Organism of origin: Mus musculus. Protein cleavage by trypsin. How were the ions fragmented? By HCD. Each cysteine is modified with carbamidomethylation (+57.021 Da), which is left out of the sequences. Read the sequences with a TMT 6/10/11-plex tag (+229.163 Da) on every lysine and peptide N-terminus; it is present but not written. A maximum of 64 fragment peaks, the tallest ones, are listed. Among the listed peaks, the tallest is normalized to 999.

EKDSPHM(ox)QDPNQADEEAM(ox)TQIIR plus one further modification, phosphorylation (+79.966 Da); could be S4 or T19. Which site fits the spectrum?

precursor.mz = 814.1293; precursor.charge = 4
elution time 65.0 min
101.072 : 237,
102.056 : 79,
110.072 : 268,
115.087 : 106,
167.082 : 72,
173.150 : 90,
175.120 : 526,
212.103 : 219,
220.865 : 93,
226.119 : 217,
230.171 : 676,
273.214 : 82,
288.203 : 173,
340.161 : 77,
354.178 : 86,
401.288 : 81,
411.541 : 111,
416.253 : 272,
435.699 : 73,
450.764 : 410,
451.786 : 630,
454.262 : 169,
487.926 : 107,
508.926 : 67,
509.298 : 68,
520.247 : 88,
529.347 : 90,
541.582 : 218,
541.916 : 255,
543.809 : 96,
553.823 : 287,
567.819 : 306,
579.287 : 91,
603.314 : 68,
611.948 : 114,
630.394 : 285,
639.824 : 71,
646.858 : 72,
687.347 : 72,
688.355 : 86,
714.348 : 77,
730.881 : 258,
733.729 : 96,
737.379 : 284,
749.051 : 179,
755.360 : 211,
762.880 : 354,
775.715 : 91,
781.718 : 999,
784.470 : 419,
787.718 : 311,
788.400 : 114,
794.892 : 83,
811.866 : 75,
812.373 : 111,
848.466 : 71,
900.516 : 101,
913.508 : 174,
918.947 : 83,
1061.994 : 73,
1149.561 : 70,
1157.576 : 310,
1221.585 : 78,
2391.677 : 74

The site of modification is S4; the peptide is EKDS(ph)PHM(ox)QDPNQADEEAM(ox)TQIIR. Evidence: b9³⁺ at 541.582, b11³⁺ at 611.948 and y5 at 630.394. Fits S4. Does not fit T19.

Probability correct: 99%
Annotation: y1 = 175.120; y2 = 288.203; y3 = 401.288; y4 = 529.347; y5 = 630.394; y7 = 848.466; y10 = 1221.585; b3²⁺ = 416.253; b6³⁺ = 411.541; b9²⁺ = 811.866; b9³⁺ = 541.582; b11³⁺ = 611.948; y7-CH4SO = 784.470; y8-CH4SO = 913.508; y10-CH4SO = 1157.576; b4-H3PO4 = 900.516; b4-H3PO4²⁺ = 450.764; b6-H3PO4²⁺ = 567.819; b9-H3PO4²⁺ = 762.880; int PNQ = 340.161; immonium Q = 101.072; immonium E = 102.056; immonium H = 110.072; whole tag = 230.171; b9³⁺ 13C = 541.916; b9²⁺ 13C = 812.373